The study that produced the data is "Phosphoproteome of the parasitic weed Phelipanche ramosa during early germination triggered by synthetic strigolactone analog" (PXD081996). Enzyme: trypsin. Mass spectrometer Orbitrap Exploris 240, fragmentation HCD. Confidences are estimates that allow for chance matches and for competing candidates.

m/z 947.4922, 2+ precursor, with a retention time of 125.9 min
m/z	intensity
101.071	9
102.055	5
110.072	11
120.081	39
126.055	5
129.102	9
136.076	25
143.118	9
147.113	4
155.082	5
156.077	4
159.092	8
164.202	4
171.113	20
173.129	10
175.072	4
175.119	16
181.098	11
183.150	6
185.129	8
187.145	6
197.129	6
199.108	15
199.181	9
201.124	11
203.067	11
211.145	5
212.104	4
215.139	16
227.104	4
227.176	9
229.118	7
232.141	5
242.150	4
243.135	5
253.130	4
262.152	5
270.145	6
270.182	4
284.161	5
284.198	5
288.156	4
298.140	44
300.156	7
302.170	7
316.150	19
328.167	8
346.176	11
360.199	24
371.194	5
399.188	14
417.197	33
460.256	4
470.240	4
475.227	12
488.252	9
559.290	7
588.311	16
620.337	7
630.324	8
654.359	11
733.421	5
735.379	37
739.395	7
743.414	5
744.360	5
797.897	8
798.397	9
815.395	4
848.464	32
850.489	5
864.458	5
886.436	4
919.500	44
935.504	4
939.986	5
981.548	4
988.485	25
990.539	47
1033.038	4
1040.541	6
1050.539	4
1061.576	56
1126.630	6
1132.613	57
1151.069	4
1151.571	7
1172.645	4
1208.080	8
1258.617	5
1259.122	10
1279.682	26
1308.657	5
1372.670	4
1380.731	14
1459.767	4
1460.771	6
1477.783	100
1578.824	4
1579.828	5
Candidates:
1) DSLTPTFAAAALFIDNAR | firm
Mods: none; Chemical formula: C85H132N22O27; Intensity explained: 71%; Cleavages seen: 15 of 17; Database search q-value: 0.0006; Stretches of unproven order: D1-S2, N16-A17
Fragment ions:
120.081: immonium F
171.113: int. TP-CO
173.129: int. SL-CO
175.072: a2
175.119: y1
181.098: int. TP-H2O
185.129: int. AL
187.145: int. LT-CO
197.129: int. LT-H2O
199.108: int. TP
201.124: int. SL
203.067: b2
215.139: int. LT
229.118: int. ID
284.161: int. SLT-H2O
288.156: a3
298.140: b3-H2O
300.156: int. TPT
302.170: int. SLT
316.150: b3
328.167: int. PTF-H2O
346.176: int. PTF
360.199: y3
399.188: b4-H2O
417.197: b4
475.227: y4
488.252: int. PTFAA
559.290: int. PTFAAA
588.311: y5
735.379: y6
739.395: y14++
744.360: b7-H2O
815.395: b8-H2O
848.464: y7
886.436: b9-H2O
919.500: y8
990.539: y9
1061.576: y10
1132.613: y11
1279.682: y12
1380.731: y13
1459.767: y14-H2O
1460.771: y14-H2O isotope
1477.783: y14
1578.824: y15
1579.828: y15 isotope